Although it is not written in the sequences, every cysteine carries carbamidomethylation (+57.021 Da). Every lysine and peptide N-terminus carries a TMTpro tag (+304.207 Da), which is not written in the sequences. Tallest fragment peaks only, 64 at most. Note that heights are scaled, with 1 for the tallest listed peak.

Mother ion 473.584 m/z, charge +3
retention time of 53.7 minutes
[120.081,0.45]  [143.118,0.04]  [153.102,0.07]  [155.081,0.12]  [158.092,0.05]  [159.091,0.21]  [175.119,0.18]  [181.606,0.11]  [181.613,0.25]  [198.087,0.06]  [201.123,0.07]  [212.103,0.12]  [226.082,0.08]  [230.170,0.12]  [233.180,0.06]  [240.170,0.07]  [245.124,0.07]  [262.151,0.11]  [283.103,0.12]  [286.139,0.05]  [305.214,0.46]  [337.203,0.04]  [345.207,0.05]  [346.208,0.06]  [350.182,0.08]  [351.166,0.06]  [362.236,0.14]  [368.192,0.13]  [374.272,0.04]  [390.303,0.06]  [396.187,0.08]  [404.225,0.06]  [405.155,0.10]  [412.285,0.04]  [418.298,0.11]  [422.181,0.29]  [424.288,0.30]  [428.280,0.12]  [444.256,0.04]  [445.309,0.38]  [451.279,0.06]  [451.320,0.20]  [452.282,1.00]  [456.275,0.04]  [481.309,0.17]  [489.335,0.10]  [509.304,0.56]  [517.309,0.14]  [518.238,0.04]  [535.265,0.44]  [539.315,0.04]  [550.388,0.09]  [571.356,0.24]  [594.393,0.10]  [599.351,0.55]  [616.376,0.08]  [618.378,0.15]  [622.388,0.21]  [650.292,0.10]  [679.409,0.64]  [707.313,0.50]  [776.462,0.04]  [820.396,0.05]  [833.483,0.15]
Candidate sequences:
1. FFLGDLCSR (confidence 0.99)
Mods: only the fixed ones; Molecular formula: C58[13C]7H100N14[15N]2O17S; Backbone bonds with an ion: 8 of 8; Source protein: Sterol-4-alpha-carboxylate 3-dehydrogenase, decarboxylating (NSDHL, Q15738); Species: Homo sapiens; Order not fixed by the main ion series: none
Fragment matches: 120.081 (immonium F), 158.092 (y(1)-17), 175.119 (y(1)), 245.124 (y(2)-17), 262.151 (y(2)), 286.139 (internal LGD), 305.214 (whole tag), 405.155 (y(3)-17), 422.181 (y(3)), 424.288 (a(1)), 452.282 (b(1)), 518.238 (y(4)-17), 535.265 (y(4)), 571.356 (a(2)), 599.351 (b(2)), 650.292 (y(5)), 707.313 (y(6)), 820.396 (y(7))

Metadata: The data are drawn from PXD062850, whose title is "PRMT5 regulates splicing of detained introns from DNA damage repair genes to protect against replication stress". Sample organism: Homo sapiens. The sample: material: Merkel cell carcinoma cells. Proteolysis: trypsin. Acquired on Orbitrap Eclipse with HCD.